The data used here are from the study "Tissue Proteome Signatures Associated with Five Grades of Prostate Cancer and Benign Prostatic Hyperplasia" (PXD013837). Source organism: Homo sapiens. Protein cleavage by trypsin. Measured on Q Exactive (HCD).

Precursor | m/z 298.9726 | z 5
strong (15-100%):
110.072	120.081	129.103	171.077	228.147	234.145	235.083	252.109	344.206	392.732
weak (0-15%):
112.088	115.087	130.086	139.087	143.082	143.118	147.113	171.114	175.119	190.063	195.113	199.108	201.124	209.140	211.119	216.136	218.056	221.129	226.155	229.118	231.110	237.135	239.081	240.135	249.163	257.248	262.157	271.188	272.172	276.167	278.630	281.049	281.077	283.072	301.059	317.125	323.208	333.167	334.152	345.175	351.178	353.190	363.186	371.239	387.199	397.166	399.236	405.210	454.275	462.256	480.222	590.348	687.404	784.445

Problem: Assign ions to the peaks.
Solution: 147.11 -> y1; 234.15 -> y2; 363.19 -> y3; 462.26 -> y4; 590.35 -> y5; 687.40 -> y6; 344.21 -> y6(2+); 392.73 -> y7(2+); 262.16 -> y7(3+); 351.18 -> b3; 129.10 -> y1-H2O; 130.09 -> y1-NH3; 216.14 -> y2-H2O; 345.18 -> y3-H2O; 333.17 -> b3-H2O; 334.15 -> b3-NH3; 323.21 -> KPP internal; 480.22 -> NHVE internal; 110.07 -> imm(H)

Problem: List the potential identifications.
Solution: VNHVEKPPKVESK (confidence 99%)

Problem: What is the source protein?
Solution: Microtubule-associated protein 1B (MAP1B, P46821), residues 571 to 583.